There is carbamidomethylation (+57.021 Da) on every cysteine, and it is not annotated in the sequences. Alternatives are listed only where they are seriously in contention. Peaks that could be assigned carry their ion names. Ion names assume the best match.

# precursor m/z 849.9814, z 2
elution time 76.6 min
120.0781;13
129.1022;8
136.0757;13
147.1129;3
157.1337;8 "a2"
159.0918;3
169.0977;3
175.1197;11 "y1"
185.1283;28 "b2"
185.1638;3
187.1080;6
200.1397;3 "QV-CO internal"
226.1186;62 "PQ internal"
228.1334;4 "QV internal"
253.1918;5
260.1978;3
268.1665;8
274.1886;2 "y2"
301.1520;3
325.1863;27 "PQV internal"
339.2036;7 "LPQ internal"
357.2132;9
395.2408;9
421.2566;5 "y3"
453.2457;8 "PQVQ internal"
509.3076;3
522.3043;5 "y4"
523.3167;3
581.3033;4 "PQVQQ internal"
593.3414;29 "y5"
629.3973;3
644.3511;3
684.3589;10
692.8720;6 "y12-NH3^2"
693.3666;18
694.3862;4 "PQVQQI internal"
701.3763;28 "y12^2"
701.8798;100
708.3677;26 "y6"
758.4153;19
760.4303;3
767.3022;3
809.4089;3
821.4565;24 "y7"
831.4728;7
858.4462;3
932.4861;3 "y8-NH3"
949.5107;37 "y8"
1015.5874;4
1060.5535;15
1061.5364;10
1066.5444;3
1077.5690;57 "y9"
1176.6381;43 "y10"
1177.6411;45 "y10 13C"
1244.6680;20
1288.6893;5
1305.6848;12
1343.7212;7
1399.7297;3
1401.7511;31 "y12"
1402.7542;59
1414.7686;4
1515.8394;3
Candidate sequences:
1) LALPQVQQIDATFVR: confident
Modifications: none
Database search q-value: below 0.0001
Taxon: Sordaria macrospora
Neutral mass: 1697.948 Da

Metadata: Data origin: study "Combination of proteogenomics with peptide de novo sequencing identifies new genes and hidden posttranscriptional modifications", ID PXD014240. Sample source (organism): Sordaria macrospora. Recorded for this sample: strain: R19027 (wild type); genotype: wild type; genome: PRJNA391581; material: mycelium; time: 7 days; medium: BMM liquid medium; method: trypsin digestion, pH 8. Peptides were generated by digestion with trypsin.